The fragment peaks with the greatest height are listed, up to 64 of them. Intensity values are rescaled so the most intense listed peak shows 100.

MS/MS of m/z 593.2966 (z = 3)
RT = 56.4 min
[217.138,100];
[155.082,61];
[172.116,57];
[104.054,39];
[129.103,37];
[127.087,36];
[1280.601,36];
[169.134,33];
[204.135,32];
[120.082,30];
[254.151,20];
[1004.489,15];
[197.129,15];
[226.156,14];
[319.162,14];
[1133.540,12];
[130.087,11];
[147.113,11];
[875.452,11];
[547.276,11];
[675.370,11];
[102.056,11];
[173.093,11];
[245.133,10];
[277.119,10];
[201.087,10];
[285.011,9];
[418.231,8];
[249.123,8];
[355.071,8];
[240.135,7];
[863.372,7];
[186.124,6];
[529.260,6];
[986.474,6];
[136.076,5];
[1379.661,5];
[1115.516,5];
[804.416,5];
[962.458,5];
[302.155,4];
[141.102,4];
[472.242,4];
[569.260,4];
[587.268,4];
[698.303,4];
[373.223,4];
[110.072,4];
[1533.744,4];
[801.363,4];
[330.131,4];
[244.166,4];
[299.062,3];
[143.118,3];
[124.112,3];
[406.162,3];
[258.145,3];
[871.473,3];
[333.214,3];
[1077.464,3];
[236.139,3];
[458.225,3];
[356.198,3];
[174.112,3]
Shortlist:
#1 MLGPVFEEAEKEVN[Deamidated]GK - confident
Mods: deamidation on N14 | Chemical formula: C78H124N18O27S | Precursor error: +4.3 ppm | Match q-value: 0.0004 | From protein: Thioredoxin (HMPREF9195_01176, A0AA87NT29) | Precursor neutral mass: 1776.868 Da | Order not fixed by the main ion series: M1-L2
Peak annotations:
y1 147.11
y2 204.14
y3 319.16
y4 418.23
y5 547.28
y6 675.37
y7 804.42
y8 875.45
y9 1004.49
y10 1133.54
y11 1280.60
y12 1379.66
y14 1533.74
b2 245.13
b3 302.16
y1-H2O 129.10
y1-NH3 130.09
y2-H2O 186.12
y5-H2O 529.26
y9-H2O 986.47
y10-H2O 1115.52
a2 217.14
int(GP-CO) 127.09
int(GP) 155.08
int(PV-CO) 169.13
int(EA-CO) 173.09
int(PV) 197.13
int(EA) 201.09
int(EK-H2O) 240.14
int(FE-CO) 249.12
int(GPV) 254.15
int(EK) 258.15
int(FE) 277.12
int(EEA) 330.13
int(FEE) 406.16
int(EAEK) 458.23
int(KEVN[Deamidated]) 472.24
Imm-E 102.06
Imm-M 104.05
Imm-F 120.08

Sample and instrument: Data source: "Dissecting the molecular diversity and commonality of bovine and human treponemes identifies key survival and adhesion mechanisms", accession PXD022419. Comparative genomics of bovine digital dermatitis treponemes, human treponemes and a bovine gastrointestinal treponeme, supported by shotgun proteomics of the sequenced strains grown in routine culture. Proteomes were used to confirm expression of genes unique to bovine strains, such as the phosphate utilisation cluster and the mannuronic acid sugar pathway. Protease for the digest: trypsin. The instrument was Q Exactive.